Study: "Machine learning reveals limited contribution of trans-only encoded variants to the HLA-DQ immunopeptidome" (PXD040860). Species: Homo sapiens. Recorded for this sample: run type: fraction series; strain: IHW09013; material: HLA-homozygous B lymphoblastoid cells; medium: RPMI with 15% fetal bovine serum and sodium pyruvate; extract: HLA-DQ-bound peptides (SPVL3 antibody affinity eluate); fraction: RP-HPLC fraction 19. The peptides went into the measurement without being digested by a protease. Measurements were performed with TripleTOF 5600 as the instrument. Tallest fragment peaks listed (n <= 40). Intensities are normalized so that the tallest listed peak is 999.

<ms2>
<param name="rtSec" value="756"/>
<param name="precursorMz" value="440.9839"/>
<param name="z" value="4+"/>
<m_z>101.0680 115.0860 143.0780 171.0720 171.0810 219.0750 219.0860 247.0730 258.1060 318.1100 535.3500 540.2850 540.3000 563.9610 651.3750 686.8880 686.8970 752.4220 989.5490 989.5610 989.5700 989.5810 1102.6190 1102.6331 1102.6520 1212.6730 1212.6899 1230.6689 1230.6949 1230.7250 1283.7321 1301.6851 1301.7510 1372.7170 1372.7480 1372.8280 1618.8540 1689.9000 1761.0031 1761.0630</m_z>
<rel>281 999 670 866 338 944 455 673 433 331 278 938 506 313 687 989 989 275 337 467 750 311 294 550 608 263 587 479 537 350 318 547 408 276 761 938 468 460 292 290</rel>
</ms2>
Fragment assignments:
989.5490: y8
1102.6331: y9
1230.6949: y10
1301.7510: y11
651.3750: y11++
1372.7480: y12
686.8880: y12++
752.4220: y13++
1618.8540: y14
540.2850: y14+++
1689.9000: y15
563.9610: y15+++
143.0780: b2
258.1060: b3
1212.6899: y10-H2O
1283.7321: y11-H2O
115.0860: a2
247.0730: DM internal
318.1100: ADM internal
101.0680: imm Q
Likeliest peptide: AADMAAQITKRKWEAA
Confidence in the match: 0.99
Other contenders: none
Modified residues: none; Molecular formula: C76H125N23O23S; Precursor mass error: +1.4 ppm; Bonds covered: 8 of 15; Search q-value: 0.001; Measured neutral mass: 1759.906 Da